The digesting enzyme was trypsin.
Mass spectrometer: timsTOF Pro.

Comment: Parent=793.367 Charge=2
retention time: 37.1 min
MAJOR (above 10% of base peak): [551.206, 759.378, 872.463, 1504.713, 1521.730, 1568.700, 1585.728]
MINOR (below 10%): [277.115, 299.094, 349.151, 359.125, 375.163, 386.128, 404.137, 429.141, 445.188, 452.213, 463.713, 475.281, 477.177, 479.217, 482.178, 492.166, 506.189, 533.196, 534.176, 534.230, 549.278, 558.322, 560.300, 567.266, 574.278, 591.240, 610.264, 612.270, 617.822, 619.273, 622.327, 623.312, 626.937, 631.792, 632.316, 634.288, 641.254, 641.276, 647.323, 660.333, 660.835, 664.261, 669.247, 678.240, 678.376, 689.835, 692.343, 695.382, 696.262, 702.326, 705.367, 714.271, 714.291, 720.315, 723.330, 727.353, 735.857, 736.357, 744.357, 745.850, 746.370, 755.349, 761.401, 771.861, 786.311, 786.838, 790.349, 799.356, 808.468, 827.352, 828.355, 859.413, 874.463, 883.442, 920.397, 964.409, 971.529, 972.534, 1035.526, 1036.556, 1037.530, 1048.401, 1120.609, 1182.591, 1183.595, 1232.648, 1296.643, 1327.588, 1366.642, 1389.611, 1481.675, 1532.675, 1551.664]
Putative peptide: DSSNFYLHM(+15.99)SQLK
Estimated confidence: near certain
PTMs: oxidation on M9 | Calculated monoisotopic mass: 1584.7242 Da | Cleavages seen: 10 of 12 | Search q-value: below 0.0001 | Observed mass: 1584.719 Da | Order not shown by the fragments: S10-L12
Fragment matches: 349.151 = SNF internal | 386.128 = b4-H2O | 404.137 = b4 | 475.281 = y4 | 533.196 = b5-H2O | 534.176 = b5-NH3 | 551.206 = b5 | 558.322 = y5-CH4SO | 591.240 = b10-NH3++ | 622.327 = y5 | 692.343 = y11++ | 695.382 = y6-CH4SO | 696.262 = b6-H2O | 714.271 = b6 | 720.315 = b12++ | 727.353 = y12-NH3++ | 735.857 = y12++ | 736.357 = y12++ M+1 | 759.378 = y6 | 799.356 = a7 | 808.468 = y7-CH4SO | 827.352 = b7 | 872.463 = y7 | 964.409 = b8 | 971.529 = y8-CH4SO | 1035.526 = y8 | 1182.591 = y9 | 1183.595 = y9 M+1 | 1296.643 = y10 | 1366.642 = y11-NH3 | 1585.728 = precursor